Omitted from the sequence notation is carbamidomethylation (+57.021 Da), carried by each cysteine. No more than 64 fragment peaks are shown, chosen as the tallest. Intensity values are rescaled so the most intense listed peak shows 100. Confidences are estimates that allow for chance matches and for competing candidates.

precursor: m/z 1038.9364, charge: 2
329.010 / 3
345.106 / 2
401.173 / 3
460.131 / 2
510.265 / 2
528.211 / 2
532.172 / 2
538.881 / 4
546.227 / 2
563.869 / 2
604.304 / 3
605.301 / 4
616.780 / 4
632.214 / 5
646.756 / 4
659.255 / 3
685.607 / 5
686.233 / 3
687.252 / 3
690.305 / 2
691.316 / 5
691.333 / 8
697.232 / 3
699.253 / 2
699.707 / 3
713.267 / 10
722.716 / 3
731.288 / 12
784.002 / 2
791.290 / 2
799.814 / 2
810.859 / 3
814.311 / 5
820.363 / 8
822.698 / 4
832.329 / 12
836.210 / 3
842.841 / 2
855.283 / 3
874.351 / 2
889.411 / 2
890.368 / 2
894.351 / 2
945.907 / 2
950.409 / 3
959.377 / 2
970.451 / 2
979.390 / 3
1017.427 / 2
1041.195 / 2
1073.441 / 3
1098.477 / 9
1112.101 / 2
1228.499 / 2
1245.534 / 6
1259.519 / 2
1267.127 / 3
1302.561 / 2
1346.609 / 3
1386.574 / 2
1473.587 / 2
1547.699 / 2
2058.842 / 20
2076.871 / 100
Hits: {"ADDGGDTVTFMFESP[Oxidation]TQDK": 0.35, "anything else": 0.65}
Observed mass: 2075.858 Da
What each peak is:
| m/z | ion |
|---|---|
| 604.30 | y5 |
| 691.33 | y6 |
| 820.36 | y7 |
| 1098.48 | y9 |
| 1245.53 | y10 |
| 1346.61 | y11 |
| 945.91 | y17(2+) |
| 632.21 | b7 |
| 731.29 | b8 |
| 832.33 | b9 |
| 979.39 | b10 |
| 1386.57 | b13 |
| 1473.59 | b14 |
| 950.41 | y8-NH3 |
| 1228.50 | y10-NH3 |
| 713.27 | b8-H2O |
| 814.31 | b9-H2O |
| 2076.87 | parent |
| 345.11 | internal DDGG |

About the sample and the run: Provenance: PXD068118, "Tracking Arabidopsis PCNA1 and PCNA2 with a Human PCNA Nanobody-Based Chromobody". The sample under study is from Arabidopsis thaliana. Recorded for this sample: material: flower buds; genotype: pPCNA1-PCNA1-TagRFP expressing; treatment: pull-down with RFP-Trap; extract: formaldehyde cross-linked RFP-Trap immunoprecipitate. enzyme=trypsin. Instrument: timsTOF Pro 2.